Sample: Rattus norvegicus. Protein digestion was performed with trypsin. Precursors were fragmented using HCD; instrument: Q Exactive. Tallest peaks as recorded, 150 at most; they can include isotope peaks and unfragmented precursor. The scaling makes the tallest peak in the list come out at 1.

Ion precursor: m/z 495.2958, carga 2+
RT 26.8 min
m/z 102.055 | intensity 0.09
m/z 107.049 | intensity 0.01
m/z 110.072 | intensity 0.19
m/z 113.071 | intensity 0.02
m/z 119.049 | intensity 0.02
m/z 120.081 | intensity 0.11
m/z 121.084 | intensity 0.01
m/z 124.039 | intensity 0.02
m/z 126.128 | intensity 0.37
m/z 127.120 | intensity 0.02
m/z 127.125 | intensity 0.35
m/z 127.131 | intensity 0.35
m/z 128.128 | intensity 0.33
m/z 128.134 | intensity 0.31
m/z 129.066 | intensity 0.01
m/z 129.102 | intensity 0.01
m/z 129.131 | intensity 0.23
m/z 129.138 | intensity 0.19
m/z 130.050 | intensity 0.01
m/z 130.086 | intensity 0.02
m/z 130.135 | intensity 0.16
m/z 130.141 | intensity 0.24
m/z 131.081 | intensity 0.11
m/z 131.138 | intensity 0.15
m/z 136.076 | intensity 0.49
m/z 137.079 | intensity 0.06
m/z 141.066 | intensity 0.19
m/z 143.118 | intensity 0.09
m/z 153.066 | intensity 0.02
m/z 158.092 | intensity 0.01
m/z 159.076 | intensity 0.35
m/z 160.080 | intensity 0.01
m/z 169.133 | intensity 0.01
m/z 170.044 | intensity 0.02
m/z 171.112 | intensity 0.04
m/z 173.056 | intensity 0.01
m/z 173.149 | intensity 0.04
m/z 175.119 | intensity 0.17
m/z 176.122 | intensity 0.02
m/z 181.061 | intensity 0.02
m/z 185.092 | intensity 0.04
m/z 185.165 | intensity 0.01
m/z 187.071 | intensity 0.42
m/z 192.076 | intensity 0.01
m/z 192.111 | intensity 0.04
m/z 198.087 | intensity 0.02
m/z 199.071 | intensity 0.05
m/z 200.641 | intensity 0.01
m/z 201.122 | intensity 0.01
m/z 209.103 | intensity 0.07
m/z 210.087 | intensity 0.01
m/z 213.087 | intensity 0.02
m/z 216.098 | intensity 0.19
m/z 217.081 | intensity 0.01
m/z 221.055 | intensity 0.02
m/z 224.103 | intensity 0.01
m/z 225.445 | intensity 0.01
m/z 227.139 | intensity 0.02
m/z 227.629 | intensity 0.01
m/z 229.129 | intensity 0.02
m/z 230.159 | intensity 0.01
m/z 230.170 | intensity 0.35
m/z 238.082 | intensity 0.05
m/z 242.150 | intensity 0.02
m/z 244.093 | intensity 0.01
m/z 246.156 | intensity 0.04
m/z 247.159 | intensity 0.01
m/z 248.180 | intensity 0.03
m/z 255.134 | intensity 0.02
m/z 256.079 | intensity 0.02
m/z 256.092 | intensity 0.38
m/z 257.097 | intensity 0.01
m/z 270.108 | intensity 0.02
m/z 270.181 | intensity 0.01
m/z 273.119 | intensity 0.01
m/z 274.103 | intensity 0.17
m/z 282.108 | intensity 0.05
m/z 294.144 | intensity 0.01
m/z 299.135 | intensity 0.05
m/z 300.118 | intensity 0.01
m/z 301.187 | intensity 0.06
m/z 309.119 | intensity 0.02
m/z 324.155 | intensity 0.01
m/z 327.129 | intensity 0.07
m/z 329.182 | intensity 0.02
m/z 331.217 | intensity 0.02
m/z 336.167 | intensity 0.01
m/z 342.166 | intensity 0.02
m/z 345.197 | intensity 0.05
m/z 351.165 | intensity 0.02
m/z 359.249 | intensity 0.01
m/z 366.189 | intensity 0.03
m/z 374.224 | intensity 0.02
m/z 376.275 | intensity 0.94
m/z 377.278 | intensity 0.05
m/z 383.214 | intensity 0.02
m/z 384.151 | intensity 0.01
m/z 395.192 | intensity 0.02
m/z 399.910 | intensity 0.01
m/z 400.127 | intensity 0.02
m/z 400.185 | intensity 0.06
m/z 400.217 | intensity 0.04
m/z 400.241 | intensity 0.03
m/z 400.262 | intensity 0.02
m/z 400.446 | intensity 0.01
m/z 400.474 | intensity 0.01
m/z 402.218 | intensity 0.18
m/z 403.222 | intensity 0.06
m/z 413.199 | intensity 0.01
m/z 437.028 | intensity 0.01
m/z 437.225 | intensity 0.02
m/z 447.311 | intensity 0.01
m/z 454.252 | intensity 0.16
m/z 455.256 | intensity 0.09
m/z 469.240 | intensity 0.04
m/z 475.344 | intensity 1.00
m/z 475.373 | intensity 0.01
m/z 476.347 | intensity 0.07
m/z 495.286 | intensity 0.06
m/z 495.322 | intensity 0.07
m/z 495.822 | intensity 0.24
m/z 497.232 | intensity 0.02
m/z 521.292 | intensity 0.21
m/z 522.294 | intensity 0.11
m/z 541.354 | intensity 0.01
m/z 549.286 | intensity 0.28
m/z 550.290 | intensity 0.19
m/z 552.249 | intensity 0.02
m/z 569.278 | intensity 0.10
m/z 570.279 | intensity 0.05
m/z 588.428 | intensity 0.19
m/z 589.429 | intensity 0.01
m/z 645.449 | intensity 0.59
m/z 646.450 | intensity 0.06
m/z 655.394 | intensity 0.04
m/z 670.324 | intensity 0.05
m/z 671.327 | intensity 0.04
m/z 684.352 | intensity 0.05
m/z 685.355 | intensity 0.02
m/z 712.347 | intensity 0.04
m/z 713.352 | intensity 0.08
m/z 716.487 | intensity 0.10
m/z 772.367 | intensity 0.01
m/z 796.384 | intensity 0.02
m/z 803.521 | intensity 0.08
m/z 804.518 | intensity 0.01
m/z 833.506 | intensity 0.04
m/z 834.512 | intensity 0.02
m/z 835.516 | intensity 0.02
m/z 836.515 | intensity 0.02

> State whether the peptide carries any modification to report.
Yes, specifically a TMT 6/10/11-plex tag on K8.

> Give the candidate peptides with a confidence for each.
GESAGLVK(+229.16) (prob. 0.99)

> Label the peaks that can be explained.
475.344 [y2], 376.275 [y1], 645.449 [y4], 187.071 [b2], 256.092 [b3-H2O], 126.128 [reporter ion], 159.076 [a2], 230.170 [intact tag], 127.125 [reporter ion], 127.131 [reporter ion], 128.128 [reporter ion], 128.134 [reporter ion], 130.141 [reporter ion], 129.131 [reporter ion], 129.138 [reporter ion], 216.098 [int. SAG], 588.428 [y3], 274.103 [b3], 130.135 [reporter ion], 131.138 [reporter ion], 716.487 [y5], 102.055 [immonium E], 143.118 [int. GL-CO], 803.521 [y6], 476.347 [y2+i], 327.129 [b4-H2O], 646.450 [y4+i], 199.071 [int. ES-H2O], 377.278 [y1+i], 171.112 [int. GL], 497.232 [b6-H2O], 329.182 [int. SAGL], 242.150 [int. AGL], 198.087 [int. SAG-H2O], 127.120 [reporter ion], 129.066 [int. AG], 359.249 [y1-NH3], 257.097 [b3-H2O+i], 589.429 [y3+i], 160.080 [a2+i], 804.518 [y6+i], 384.151 [b5-H2O], 270.181 [int. GLV], 217.081 [int. ES]

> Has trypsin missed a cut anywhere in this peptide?
None.

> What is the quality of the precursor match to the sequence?
Theoretical m/z 495.2951; mass error +1.5 ppm.